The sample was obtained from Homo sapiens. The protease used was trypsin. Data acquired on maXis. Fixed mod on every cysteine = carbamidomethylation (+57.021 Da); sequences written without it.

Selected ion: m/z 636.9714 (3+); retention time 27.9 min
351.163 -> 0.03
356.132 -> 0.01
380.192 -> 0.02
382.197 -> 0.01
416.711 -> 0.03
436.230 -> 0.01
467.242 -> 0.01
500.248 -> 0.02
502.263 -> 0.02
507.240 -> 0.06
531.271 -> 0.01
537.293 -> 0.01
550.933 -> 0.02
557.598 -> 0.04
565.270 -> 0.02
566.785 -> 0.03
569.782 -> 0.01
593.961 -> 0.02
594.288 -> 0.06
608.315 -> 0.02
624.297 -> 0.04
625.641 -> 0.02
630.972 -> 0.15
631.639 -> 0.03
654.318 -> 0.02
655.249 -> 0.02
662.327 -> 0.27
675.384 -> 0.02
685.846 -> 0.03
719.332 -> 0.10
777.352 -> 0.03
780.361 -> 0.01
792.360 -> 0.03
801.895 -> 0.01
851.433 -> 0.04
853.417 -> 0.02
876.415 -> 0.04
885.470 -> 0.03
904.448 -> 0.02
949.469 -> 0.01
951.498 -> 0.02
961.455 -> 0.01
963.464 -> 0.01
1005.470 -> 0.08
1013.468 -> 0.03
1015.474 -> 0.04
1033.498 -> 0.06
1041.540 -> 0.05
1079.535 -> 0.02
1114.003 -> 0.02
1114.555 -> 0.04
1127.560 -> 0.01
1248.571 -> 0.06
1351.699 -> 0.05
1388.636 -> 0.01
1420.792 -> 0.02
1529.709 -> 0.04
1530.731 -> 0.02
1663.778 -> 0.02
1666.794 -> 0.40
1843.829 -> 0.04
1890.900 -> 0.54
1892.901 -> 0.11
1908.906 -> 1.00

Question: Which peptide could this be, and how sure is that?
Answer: ELHCDKLHVDPENFR
Confidence in the match: 0.99

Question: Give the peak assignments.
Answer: [(380.192, "b3"), (436.230, "y3"), (507.240, "y8(2+)"), (565.270, "y4"), (566.785, "b9(2+)"), (593.961, "y14(3+)"), (624.297, "b10(2+)"), (630.972, "parent-18(3+)"), (655.249, "b5"), (662.327, "y5"), (777.352, "y6"), (876.415, "y7"), (1013.468, "y8"), (1015.474, "b8-18"), (1033.498, "b8"), (1114.555, "b9-18"), (1351.699, "y11-18"), (1529.709, "y12"), (1666.794, "y13"), (1908.906, "parent")]